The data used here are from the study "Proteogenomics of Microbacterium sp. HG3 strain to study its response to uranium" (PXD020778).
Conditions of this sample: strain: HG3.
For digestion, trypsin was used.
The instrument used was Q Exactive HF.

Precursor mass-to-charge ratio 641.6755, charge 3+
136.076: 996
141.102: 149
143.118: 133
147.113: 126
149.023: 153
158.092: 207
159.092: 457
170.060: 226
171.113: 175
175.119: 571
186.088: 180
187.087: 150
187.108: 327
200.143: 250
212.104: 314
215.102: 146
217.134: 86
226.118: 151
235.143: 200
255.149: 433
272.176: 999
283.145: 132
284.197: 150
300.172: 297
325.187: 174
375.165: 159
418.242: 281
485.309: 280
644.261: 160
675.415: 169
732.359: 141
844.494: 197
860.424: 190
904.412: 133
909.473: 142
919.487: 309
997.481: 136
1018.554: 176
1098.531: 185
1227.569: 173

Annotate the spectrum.
158.092 (y1-NH3); 159.092 (imm. W); 175.119 (y1); 272.176 (a2); 284.197 (internal IVA); 300.172 (b2); 418.242 (y4); 732.359 (y7); 860.424 (y8); 997.481 (y9); 1098.531 (y10); 1227.569 (y11)

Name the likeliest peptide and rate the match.
WIVALLETHQQADGSVR
Confidence in the match: 99%

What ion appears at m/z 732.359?
Ion: y7. m/z: 732.359. Corresponds to the last 7 residues (QADGSVR), charge 1+.

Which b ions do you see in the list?
b2.

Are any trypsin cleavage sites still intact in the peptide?
No.

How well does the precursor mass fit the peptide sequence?
Computed m/z 641.6743, giving +1.9 ppm error.